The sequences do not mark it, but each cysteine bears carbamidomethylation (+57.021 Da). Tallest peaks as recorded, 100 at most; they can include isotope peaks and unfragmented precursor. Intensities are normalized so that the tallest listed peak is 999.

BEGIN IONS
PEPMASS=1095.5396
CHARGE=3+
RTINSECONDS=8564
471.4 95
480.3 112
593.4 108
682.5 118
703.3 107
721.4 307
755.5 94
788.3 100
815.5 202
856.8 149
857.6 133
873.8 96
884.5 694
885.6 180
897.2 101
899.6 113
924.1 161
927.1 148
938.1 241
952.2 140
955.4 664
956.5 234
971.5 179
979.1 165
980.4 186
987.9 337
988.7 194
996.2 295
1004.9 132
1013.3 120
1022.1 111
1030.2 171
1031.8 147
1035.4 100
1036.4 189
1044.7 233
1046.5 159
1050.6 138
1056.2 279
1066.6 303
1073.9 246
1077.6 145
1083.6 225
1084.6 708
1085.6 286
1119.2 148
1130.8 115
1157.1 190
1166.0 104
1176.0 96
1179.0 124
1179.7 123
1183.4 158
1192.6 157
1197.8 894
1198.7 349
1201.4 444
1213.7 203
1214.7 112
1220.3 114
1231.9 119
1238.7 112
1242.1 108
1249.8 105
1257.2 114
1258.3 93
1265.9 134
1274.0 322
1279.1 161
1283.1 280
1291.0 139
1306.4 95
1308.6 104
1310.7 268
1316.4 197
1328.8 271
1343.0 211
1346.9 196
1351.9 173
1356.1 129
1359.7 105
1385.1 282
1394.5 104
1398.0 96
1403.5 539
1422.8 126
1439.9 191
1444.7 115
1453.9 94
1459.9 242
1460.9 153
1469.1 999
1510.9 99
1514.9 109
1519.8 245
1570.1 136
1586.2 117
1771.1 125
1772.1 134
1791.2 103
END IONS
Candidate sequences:
1. ATNALKESN[Deamidated]GLIDSVTDDEILEAYQLMTTK (75%)
2. something unlisted (25%)
Marked peaks:
471.4  b5
480.3  y4
593.4  y5
721.4  y6
815.5  b8
884.5  y7
885.6  y7 isotope
955.4  y8
956.5  y8 isotope
979.1  y17 2+ or b19-H2O 2+
987.9  b19 2+
1044.7  b20 2+
1083.6  b11-NH3
1084.6  y9
1085.6  y9 isotope
1166.0  b22 2+
1179.7  y10-H2O
1197.8  y10
1198.7  y10 isotope
1201.4  b23 2+
1213.7  b12
1214.7  b12 isotope
1274.0  b24-H2O 2+
1279.1  y23 2+
1283.1  b24 2+
1310.7  y11 or b13-H2O
1328.8  b13
1346.9  b25 2+
1403.5  b26 2+
1422.8  y12-NH3
1439.9  y12
1469.1  b27 2+
1514.9  b15
1570.1  b29 2+
1771.1  y15
1772.1  y15 isotope

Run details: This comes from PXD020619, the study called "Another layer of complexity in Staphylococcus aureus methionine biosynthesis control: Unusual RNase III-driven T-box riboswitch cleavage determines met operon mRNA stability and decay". Species sampled: Staphylococcus aureus subsp. aureus str. Newman. The digesting enzyme was trypsin. The data were collected using CID fragmentation. Low-resolution MS/MS; allow 0.5 m/z on fragment masses.